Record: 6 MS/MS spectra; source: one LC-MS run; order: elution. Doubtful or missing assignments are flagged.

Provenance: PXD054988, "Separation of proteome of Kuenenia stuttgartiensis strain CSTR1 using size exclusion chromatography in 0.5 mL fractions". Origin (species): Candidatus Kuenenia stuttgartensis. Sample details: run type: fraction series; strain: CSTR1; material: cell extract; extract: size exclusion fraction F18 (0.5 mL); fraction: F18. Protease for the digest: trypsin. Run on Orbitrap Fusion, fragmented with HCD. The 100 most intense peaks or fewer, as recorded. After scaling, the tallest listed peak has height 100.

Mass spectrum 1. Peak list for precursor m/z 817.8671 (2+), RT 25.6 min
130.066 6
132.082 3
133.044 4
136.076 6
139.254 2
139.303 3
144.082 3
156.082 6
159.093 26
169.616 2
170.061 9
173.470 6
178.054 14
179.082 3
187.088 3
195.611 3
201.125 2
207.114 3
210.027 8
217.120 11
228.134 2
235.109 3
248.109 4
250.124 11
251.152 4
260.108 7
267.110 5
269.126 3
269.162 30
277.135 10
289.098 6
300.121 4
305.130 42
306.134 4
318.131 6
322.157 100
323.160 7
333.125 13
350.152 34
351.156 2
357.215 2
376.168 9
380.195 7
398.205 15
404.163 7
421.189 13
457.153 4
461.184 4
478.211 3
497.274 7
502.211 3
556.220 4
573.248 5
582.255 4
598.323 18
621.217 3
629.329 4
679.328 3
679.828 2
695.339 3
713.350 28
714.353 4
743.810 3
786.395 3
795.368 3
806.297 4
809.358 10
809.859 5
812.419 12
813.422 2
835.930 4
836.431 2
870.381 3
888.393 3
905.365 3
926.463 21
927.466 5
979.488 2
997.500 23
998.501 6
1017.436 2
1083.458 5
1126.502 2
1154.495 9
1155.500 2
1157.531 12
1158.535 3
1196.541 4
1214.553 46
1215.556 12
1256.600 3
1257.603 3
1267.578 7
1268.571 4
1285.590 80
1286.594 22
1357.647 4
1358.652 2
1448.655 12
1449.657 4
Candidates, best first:
1. WYAGC(+57.02)ANVDTVEHL	0.99
Backbone bonds with an ion: 12 of 13
Taxon: Kuenenia stuttgartiensis
Assigned peaks: 269.162: y2; 398.205: y3; 497.274: y4; 598.323: y5; 713.350: y6; 812.419: y7; 926.463: y8; 997.500: y9; 1157.531: y10; 1214.553: y11; 1285.590: y12; 1448.655: y13; 350.152: b2; 421.189: b3; 478.211: b4; 251.152: y2-H2O; 380.195: y3-H2O; 695.339: y6-H2O; 979.488: y9-H2O; 1196.541: y11-H2O; 1267.578: y12-H2O; 806.297: b7-NH3; 905.365: b8-NH3; 743.810: b13-NH3 2+; 322.157: a2; 809.358: precursor-NH3 2+; 201.125: TV internal; 207.114: YA-CO internal; 235.109: YA internal; 267.110: EH internal; 289.098: AGC(+57.02) internal; 133.044: C(cam) immonium; 136.076: Y immonium; 159.093: W immonium; 323.160: a2 M+1; 351.156: b2 M+1; 714.353: y6 M+1; 809.859: precursor-NH3 2+ M+1; 813.422: y7 M+1; 927.466: y8 M+1; 998.501: y9 M+1; 1158.535: y10 M+1; 1215.556: y11 M+1; 1268.571: y12-H2O M+1; 1286.594: y12 M+1; 1449.657: y13 M+1

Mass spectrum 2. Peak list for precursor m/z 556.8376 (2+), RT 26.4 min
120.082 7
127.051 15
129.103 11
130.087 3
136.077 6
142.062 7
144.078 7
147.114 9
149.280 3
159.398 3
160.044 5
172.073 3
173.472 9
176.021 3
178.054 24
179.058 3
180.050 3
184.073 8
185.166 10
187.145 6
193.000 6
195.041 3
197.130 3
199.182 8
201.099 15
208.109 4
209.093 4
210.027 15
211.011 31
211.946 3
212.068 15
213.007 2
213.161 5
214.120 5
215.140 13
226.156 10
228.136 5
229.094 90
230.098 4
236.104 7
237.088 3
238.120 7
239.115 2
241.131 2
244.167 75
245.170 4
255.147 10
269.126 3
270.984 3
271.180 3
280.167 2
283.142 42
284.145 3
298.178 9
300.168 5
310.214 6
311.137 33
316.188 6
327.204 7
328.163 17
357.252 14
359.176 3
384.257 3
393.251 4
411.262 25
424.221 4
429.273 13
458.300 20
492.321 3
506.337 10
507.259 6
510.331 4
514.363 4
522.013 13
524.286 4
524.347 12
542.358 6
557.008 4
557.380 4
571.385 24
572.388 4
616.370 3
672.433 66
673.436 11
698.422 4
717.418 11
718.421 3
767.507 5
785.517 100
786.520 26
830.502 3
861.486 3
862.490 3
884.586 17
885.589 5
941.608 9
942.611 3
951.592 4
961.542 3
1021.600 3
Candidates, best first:
1. (+57.02)-NGVLTITLPK	0.75
2. anything else	0.25
Assigned peaks: 147.114: y1; 244.167: y2; 357.252: y3; 458.300: y4; 571.385: y5; 672.433: y6; 785.517: y7; 884.586: y8; 941.608: y9; 172.073: b1; 229.094: b2; 328.163: b3; 129.103: y1-H2O; 130.087: y1-NH3; 226.156: y2-H2O; 767.507: y7-H2O; 384.257: y7-H2O 2+; 212.068: b2-NH3; 311.137: b3-NH3; 424.221: b4-NH3; 524.286: b5-H2O; 144.078: a1; 201.099: a2; 300.168: a3; 185.166: VL-CO internal; 187.145: LT-CO internal; 197.130: LT-H2O internal; 213.161: VL internal; 215.140: LT internal; 298.178: TIT-H2O internal; 316.188: TIT internal; 429.273: LTIT internal; 230.098: b2 M+1; 245.170: y2 M+1; 572.388: y5 M+1; 673.436: y6 M+1; 786.520: y7 M+1; 885.589: y8 M+1; 942.611: y9 M+1

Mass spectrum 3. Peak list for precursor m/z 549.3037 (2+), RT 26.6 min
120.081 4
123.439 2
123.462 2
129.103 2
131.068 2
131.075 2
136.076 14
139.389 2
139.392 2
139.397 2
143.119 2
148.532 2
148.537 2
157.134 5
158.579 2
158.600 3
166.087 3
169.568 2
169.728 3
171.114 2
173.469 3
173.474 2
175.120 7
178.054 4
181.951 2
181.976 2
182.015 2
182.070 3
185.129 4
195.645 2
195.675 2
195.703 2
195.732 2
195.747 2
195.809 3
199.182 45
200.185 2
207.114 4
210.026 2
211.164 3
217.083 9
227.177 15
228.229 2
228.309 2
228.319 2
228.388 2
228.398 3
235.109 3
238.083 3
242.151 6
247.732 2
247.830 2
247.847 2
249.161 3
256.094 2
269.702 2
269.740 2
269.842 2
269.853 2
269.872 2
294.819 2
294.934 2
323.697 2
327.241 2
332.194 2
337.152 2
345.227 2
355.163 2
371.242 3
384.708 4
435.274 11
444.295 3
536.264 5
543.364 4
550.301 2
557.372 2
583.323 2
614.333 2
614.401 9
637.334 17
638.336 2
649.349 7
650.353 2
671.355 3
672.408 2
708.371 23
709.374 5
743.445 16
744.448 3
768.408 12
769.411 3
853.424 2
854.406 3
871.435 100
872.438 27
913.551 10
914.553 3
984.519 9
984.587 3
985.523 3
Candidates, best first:
1. IIYASDFLR	0.99
Backbone bonds with an ion: 6 of 8
Taxon: Kuenenia stuttgartiensis
Assigned peaks: 175.120: y1; 435.274: y3; 637.334: y5; 708.371: y6; 871.435: y7; 984.519: y8; 227.177: b2; 853.424: y7-H2O; 854.406: y7-NH3; 199.182: a2; 207.114: YA-CO internal; 235.109: YA internal; 120.081: F immonium; 136.076: Y immonium; 200.185: a2 M+1; 638.336: y5 M+1; 709.374: y6 M+1; 872.438: y7 M+1; 985.523: y8 M+1

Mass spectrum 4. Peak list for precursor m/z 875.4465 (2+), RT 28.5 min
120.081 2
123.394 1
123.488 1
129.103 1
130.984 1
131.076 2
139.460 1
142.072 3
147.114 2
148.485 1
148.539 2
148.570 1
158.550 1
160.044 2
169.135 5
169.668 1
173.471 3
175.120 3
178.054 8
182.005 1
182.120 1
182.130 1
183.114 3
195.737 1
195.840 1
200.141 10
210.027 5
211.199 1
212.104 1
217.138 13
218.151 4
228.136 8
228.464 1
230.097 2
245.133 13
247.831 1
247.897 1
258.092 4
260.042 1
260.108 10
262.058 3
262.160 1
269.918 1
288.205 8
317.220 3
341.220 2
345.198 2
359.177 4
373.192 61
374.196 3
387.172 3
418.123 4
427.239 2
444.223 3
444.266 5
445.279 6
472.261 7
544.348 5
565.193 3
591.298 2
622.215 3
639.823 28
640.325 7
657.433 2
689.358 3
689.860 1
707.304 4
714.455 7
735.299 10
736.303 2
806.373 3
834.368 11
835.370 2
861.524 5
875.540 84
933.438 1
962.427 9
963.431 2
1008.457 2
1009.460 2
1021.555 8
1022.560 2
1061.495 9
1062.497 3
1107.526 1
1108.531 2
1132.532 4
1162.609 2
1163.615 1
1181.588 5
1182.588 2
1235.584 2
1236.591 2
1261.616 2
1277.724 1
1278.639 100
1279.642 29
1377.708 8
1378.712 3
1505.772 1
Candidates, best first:
1. IMQVPC(+57.02)C(+57.02)FGLVQVAK	0.99
Backbone bonds with an ion: 13 of 14
Taxon: Kuenenia stuttgartiensis
Assigned peaks: 147.114: y1; 218.151: y2; 317.220: y3; 445.279: y4; 544.348: y5; 657.433: y6; 714.455: y7; 861.524: y8; 1021.555: y9; 1181.588: y10; 591.298: y10 2+; 1278.639: y11; 639.823: y11 2+; 1377.708: y12; 689.358: y12 2+; 1505.772: y13; 245.133: b2; 373.192: b3; 472.261: b4; 129.103: y1-H2O; 200.141: y2-H2O; 1261.616: y11-NH3; 217.138: a2; 345.198: a3; 444.266: a4; 228.136: QV internal; 230.097: PC(+57.02)-CO internal; 258.092: PC(+57.02) internal; 260.108: MQ internal; 341.220: LVQ internal; 359.177: MQV internal; 418.123: PC(+57.02)C(+57.02) internal; 565.193: PC(+57.02)C(+57.02)F internal; 622.215: PC(+57.02)C(+57.02)FG internal; 735.299: PC(+57.02)C(+57.02)FGL internal; 120.081: F immonium; 374.196: b3 M+1; 640.325: y11 2+ M+1; 689.860: y12 2+ M+1; 736.303: PC(+57.02)C(+57.02)FGL internal M+1; 1022.560: y9 M+1; 1182.588: y10 M+1; 1279.642: y11 M+1; 1378.712: y12 M+1

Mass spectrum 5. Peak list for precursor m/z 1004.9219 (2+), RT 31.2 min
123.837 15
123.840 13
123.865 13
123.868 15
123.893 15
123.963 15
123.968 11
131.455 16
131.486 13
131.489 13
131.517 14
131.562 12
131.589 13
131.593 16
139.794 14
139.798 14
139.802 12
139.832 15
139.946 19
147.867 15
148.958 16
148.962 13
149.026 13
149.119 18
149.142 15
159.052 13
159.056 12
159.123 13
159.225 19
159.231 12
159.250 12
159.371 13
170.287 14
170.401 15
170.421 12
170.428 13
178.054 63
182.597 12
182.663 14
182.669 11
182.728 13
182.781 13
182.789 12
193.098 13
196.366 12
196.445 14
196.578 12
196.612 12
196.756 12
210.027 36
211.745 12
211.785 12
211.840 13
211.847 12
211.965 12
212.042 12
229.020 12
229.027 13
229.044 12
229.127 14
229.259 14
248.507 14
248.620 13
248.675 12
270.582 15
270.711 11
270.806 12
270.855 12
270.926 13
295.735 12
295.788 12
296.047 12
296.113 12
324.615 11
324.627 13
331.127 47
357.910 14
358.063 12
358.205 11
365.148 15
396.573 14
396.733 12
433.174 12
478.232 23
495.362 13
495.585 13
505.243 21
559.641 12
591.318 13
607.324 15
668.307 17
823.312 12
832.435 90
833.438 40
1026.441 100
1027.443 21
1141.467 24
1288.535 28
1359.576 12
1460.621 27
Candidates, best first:
1. TNDFATAFDPC(+57.02)TYWDGK	0.99
Backbone bonds with an ion: 8 of 16
Taxon: Kuenenia stuttgartiensis
Assigned peaks: 505.243: y4; 668.307: y5; 1026.441: y8; 1141.467: y9; 1288.535: y10; 1359.576: y11; 1460.621: y12; 331.127: b3; 1027.443: y8 M+1

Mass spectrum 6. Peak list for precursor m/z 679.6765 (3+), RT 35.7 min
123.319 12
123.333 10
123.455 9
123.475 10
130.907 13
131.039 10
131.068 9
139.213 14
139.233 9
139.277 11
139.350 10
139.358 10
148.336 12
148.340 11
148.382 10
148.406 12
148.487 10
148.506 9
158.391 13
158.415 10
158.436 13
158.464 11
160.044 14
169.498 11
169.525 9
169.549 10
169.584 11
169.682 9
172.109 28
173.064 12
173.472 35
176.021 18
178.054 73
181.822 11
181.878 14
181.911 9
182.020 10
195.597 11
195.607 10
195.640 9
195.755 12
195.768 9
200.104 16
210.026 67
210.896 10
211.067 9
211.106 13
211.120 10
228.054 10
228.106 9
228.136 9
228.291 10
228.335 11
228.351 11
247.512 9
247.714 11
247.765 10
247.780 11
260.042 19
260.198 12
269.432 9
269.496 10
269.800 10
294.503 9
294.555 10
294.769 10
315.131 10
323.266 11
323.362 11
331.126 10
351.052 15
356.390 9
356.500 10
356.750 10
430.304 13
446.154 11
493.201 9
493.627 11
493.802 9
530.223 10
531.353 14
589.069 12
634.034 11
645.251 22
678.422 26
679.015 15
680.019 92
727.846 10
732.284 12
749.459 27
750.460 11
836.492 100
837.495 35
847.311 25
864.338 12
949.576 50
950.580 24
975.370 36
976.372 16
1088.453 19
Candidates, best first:
1. (+57.02)-AADSQDSDQLLSAFTGLLK	0.70
2. anything else	0.30
Assigned peaks: 260.198: y2; 430.304: y4; 531.353: y5; 749.459: y7; 836.492: y8; 949.576: y9; 200.104: b2; 315.131: b3; 530.223: b5; 645.251: b6; 732.284: b7; 847.311: b8; 975.370: b9; 1088.453: b10; 172.109: a2; 331.126: DSQ internal; 446.154: DSQD internal; 750.460: y7 M+1; 837.495: y8 M+1; 950.580: y9 M+1; 976.372: b9 M+1